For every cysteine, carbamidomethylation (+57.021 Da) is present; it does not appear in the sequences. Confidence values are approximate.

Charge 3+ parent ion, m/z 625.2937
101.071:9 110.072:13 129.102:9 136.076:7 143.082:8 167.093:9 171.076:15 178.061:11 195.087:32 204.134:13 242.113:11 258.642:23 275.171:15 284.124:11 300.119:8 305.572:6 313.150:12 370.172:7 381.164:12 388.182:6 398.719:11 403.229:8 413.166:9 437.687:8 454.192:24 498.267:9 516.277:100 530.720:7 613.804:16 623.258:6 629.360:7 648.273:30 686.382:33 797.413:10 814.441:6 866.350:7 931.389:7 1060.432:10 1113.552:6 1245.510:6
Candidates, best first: {"GHP[Oxidation]GP[Oxidation]P[Oxidation]GP[Oxidation]P[Oxidation]GEQGLP[Oxidation]GAAGK": "moderate"}
Observed mass: 1872.859 Da
Peak annotations:
y2: 204.13
y3: 275.17
y5: 403.23
y6: 516.28
y6^2: 258.64
y7: 629.36
y8: 686.38
y9: 814.44
y12: 1113.55
y13^2: 613.80
b2: 195.09
b7: 648.27
b8^2: 381.16
b9^2: 437.69
b10: 931.39
b11: 1060.43
b11^2: 530.72
b13: 1245.51
b13^2: 623.26
y1-H2O: 129.10
y9-NH3: 797.41
a2: 167.09
AA internal: 143.08
P[Oxidation]G internal: 171.08
P[Oxidation]GA internal: 242.11
P[Oxidation]GP[Oxidation] internal: 284.12
P[Oxidation]GE internal: 300.12
P[Oxidation]GAA internal: 313.15
P[Oxidation]GAAG internal: 370.17
P[Oxidation]P[Oxidation]GE internal: 413.17
P[Oxidation]GP[Oxidation]P[Oxidation]G internal: 454.19
Imm-Q: 101.07
Imm-H: 110.07

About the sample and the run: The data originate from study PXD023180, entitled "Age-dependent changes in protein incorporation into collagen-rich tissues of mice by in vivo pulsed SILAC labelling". Species of origin: Mus musculus. Bone/cartilage: DTT/IAA, 4 M GuHCl, trypsin; plasma and cryomilled skin: urea/SDS extraction, methanol/chloroform precipitation, trypsin; C18 SPE. Nano-LC (50 cm EASY-Spray, 60 min gradient) on Orbitrap Fusion Lumos or Q Exactive HF. Experimental condition: treatment: pulsed SILAC heavy lysine diet. Enzymatic digestion was performed using trypsin. The experiment used HCD for fragmentation.